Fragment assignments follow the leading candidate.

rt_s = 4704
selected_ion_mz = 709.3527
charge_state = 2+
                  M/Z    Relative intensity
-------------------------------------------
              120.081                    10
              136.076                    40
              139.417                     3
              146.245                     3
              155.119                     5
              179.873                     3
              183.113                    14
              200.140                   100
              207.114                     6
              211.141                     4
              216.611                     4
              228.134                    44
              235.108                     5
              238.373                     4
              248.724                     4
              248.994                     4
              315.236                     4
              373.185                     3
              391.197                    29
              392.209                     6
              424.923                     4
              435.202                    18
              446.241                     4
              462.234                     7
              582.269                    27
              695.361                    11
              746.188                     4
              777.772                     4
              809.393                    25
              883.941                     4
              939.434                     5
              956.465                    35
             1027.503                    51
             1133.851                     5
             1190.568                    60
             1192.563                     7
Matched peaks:
435.202  y_3 +C(+57.02)QK
582.269  y_4 +F
695.361  y_5 +L
809.393  y_6 +N
956.465  y_7 +F
1027.503  y_8 +A
1190.568  y_9 +Y
228.134  b_2 +NL
391.197  b_3 +Y
462.234  b_4 +A
939.434  y_7-17
373.185  b_3-18
200.140  a_2
207.114  internal YA-28
235.108  internal YA
446.241  internal AFNL
120.081  imm(F)
136.076  imm(Y)
Putative IDs:
1) NLYAFNLFC(+57.02)QK	confident, 99%
Calculated mass: 1416.6860 Da | Share of listed intensity explained: 85% | Backbone bonds with an ion: 7 of 10 | Observed mass: 1416.691 Da

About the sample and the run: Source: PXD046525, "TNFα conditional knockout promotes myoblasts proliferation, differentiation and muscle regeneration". The sample derives from Mus musculus. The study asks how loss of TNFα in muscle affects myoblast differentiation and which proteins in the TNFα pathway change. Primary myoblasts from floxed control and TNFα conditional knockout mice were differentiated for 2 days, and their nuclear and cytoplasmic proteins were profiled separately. Conditions of this sample: material: primary myoblasts; genotype: floxed control (Tnf flox); time: 2 days differentiation; extract: nuclear protein fraction. Protease: trypsin. Fragment spectra were generated by HCD and measured on Orbitrap Exploris 480.